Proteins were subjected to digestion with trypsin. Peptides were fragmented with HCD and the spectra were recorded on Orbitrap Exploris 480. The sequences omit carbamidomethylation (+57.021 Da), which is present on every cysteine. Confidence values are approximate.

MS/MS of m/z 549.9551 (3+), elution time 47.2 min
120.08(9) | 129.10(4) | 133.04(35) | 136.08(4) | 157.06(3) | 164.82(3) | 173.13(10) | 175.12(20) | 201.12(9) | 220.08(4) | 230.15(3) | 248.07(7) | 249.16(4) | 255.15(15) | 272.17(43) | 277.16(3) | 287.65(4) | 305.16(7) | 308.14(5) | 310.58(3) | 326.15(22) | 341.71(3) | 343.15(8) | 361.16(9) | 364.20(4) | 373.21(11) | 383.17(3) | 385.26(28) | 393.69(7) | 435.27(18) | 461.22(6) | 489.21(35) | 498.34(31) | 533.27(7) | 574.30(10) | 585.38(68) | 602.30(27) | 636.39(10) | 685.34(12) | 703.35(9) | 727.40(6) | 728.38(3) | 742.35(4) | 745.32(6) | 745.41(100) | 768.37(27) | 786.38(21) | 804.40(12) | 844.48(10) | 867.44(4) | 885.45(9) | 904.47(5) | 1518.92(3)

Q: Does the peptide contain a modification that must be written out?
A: No, there is none to report.

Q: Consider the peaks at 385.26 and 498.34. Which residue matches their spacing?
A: A residue mass of 113.08, that of leucine or isoleucine (L/I), matches the observed gap of 113.08.

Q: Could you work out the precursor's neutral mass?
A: 1646.843 Da, where the mass equals 3 times (m/z − 1.00728).

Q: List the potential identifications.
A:
1. STHYITTVCSLIPR (99%)

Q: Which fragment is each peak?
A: 175.12 [y1], 272.17 [y2], 385.26 [y3], 498.34 [y4], 585.38 [y5], 745.41 [y6], 373.21 [y6^2], 844.48 [y7], 326.15 [b3], 489.21 [b4], 602.30 [b5], 703.35 [b6], 804.40 [b7], 255.15 [y2-17], 727.40 [y6-18], 728.38 [y6-17], 364.20 [y6-18^2], 308.14 [b3-18], 685.34 [b6-18], 786.38 [b7-18], 393.69 [b7-18^2], 885.45 [b8-18], 461.22 [a4], 574.30 [a5], 173.13 [int. TV-28], 201.12 [int. TV], 220.08 [int. CS-28], 248.07 [int. CS], 249.16 [int. YI-28], 277.16 [int. YI], 343.15 [int. TVC-18], 361.16 [int. TVC], 133.04 [imm(C(cam))], 136.08 [imm(Y)]

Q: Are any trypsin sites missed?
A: Missed cleavages: none.

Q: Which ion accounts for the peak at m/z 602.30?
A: Identity of m/z 602.30: b5 - the first 5 residues (STHYI), charge 1+.

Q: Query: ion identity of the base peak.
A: The ion observed at m/z 745.41 is y6. It represents the last 6 residues (CSLIPR), charge 1+.